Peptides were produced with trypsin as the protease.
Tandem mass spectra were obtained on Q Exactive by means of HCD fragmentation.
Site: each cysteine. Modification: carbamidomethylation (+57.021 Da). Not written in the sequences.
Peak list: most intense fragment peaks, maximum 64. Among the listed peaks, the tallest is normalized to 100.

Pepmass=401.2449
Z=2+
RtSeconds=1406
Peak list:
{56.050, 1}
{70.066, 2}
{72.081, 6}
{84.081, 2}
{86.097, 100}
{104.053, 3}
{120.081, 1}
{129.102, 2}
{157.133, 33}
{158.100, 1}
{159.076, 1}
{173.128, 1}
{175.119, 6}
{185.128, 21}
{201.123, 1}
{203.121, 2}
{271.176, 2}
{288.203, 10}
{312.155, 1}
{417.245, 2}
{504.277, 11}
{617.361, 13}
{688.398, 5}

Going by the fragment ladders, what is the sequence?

The precursor at m/z 401.2449, charge 2+, has a neutral mass of 800.475 Da.

With water plus a proton (19.018) as the starting point, the y ladder from the C-terminus reads:
y1 175.119: +156.101 = R
y2 288.203: +113.084 = L/I
y3 417.245: +129.042 = E
y4 504.277: +87.032 = S
y5 617.361: +113.084 = L/I
y6 688.398: +71.037 = A
From: last y ion; to: whole peptide (MH+); difference: 113.08 = L/I

The matched sequence, LALSEIR, has a theoretical mass of 800.476 Da. The steps do not tell L from I, so the letters chosen there are not shown by the ladders.

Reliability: 0.99
Assigned peaks: {"175.119": "y1", "288.203": "y2", "417.245": "y3", "504.277": "y4", "617.361": "y5", "688.398": "y6", "185.128": "b2", "271.176": "y2-17", "157.133": "a2", "173.128": "internal LS-28", "201.123": "internal LS", "86.097": "immonium L/I"}